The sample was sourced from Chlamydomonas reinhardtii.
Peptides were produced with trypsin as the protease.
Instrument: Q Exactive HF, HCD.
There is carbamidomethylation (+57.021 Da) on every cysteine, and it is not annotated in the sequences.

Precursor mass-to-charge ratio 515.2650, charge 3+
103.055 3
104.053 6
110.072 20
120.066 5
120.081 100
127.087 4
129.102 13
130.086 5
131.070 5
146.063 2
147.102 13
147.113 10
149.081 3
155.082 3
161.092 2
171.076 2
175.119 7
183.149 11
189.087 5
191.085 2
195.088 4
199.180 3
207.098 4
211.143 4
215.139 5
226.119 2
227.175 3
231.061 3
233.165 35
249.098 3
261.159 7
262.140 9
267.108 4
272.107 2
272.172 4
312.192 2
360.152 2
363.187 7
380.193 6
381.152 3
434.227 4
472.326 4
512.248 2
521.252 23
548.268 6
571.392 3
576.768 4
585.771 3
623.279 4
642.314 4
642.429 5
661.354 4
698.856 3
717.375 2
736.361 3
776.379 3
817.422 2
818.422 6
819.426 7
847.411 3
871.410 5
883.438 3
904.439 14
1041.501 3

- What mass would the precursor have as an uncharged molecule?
  1542.773 Da, the result of (m/z minus 1.00728) times 3.

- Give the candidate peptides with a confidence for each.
  #1 FLLEHGADINATDK - 99%

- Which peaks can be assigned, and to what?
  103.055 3 ?
104.053 6 ?
110.072 20 imm H
120.066 5 ?
120.081 100 imm F
127.087 4 ?
129.102 13 y_1-H2O
130.086 5 y_1-NH3
131.070 5 ?
146.063 2 ?
147.102 13 ?
147.113 10 y_1
149.081 3 ?
155.082 3 ?
161.092 2 ?
171.076 2 ?
175.119 7 ?
183.149 11 ?
189.087 5 ?
191.085 2 ?
195.088 4 int. HG
199.180 3 int. LL-CO
207.098 4 ?
211.143 4 ?
215.139 5 ?
226.119 2 ?
227.175 3 int. LL
231.061 3 ?
233.165 35 a_2
249.098 3 int. EH-H2O
261.159 7 b_2
262.140 9 y_2
267.108 4 int. EH
272.107 2 ?
272.172 4 ?
312.192 2 ?
360.152 2 ?
363.187 7 y_3
380.193 6 int. LEH
381.152 3 int. HGAD
434.227 4 y_4
472.326 4 ?
512.248 2 y_10-H2O^2+
521.252 23 y_10^2+
548.268 6 y_5
571.392 3 ?
576.768 4 y_11-H2O^2+
585.771 3 y_11^2+
623.279 4 ?
642.314 4 y_12^2+
642.429 5 ?
661.354 4 y_6
698.856 3 y_13^2+
717.375 2 ?
736.361 3 ?
776.379 3 y_7
817.422 2 ?
818.422 6 ?
819.426 7 ?
847.411 3 y_8
871.410 5 ?
883.438 3 b_8
904.439 14 y_9
1041.501 3 y_10

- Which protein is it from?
  Flagellar associated protein (CHLRE_14g614850v5, A0A2K3CXH6), residues 123 to 136.